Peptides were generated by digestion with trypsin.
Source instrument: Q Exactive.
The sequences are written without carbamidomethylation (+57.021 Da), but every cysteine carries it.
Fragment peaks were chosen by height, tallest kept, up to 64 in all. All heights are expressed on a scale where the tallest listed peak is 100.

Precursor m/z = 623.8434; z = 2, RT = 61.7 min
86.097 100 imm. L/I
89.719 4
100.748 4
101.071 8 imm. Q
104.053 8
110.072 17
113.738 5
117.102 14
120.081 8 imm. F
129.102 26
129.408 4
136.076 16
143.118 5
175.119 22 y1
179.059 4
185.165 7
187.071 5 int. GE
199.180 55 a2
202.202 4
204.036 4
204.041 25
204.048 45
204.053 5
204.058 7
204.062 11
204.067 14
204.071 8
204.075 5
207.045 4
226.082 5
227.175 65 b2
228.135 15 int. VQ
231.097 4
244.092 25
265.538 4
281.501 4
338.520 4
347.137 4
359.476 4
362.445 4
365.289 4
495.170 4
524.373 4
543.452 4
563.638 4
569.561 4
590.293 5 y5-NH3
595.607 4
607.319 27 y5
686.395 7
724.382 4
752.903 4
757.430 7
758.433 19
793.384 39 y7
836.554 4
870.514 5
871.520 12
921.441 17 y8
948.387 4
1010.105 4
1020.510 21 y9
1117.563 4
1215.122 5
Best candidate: LLVQGEPFTSR
Chance of being right: 99%
Modified residues: none; Theoretical neutral mass: 1245.6717 Da; Mass error: +0.4 ppm; Matched intensity: 48%; Cleavages seen: 5 of 10; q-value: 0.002